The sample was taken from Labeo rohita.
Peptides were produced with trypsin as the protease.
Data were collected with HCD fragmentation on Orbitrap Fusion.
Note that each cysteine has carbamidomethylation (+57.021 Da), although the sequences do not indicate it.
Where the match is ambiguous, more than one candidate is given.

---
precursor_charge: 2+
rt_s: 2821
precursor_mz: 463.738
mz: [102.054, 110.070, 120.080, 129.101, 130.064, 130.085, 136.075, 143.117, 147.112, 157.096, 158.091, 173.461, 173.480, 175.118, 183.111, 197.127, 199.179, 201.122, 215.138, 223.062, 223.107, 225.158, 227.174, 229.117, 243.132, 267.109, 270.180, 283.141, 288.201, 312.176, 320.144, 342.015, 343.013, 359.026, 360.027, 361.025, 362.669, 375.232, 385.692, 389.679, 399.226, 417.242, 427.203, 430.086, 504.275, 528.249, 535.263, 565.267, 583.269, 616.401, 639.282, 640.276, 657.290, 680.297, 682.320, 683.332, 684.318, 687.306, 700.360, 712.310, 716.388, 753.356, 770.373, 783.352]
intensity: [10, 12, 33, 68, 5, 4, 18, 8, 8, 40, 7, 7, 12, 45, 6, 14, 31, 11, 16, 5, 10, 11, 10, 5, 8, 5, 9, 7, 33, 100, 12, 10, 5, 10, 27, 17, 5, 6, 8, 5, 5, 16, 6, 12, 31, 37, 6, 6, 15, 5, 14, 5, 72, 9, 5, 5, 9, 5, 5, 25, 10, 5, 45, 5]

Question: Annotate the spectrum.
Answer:
175.12 y1
312.18 y2
427.20 y3
528.25 y4
657.29 y5
770.37 y6
385.69 y6 2+
157.10 b1
270.18 b2
158.09 y1-NH3
639.28 y5-H2O
320.14 y5-H2O 2+
129.10 a1
215.14 int(LE-CO)
243.13 int(LE)
102.05 Imm-E
110.07 Imm-H

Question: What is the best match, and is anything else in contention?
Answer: (carb)-LLETDHR [highly likely, 90%]